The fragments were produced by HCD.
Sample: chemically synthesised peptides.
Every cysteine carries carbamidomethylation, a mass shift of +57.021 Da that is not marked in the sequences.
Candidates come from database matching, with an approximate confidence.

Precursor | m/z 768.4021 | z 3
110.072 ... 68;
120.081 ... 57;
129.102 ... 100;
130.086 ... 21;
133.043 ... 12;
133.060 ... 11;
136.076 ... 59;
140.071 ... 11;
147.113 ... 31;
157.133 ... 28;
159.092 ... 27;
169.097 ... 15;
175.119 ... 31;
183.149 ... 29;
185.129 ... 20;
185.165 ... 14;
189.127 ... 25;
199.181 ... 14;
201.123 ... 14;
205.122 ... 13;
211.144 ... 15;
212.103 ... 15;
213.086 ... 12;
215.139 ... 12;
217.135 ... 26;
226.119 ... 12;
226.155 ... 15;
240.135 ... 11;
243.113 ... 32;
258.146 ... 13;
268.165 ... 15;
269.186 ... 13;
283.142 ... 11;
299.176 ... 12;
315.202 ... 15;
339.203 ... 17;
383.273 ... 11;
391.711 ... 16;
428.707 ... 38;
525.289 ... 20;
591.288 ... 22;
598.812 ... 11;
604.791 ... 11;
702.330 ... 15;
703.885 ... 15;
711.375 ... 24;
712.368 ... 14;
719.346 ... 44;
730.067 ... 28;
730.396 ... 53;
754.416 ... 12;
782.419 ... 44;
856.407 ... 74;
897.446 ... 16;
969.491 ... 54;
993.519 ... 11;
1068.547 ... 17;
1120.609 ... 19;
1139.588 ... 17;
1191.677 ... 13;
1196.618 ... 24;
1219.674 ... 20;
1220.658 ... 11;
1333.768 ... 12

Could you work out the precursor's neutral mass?
It comes to 2302.184 Da, via (m/z − 1.00728) × 3.

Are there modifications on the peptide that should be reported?
No, none.

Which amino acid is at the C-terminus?
Residue: arginine (R).

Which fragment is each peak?
imm H = 110.07 | imm W = 159.09 | y1 = 175.12 | b2 = 213.09 | int(PLG) = 268.17 | int(APLG) = 339.20 | y6++ = 428.71 | y4 = 591.29 | y10++ = 598.81 | y12++ = 703.89 | int(PRNITE) = 711.38 | y5 = 719.35 | y13-H2O++ = 730.40 | y6 = 856.41 | b8 = 897.45 | y7 = 969.49 | y9 = 1139.59 | y10 = 1196.62

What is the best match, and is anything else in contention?
DPRNITEAPLGAVLHQWTER
Confidence: very high

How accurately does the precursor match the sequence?
Theoretical m/z 768.4012; mass error +1.1 ppm.

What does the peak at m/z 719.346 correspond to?
The signal at m/z 719.346 corresponds to y5, namely the last 5 residues (QWTER), charge 1+.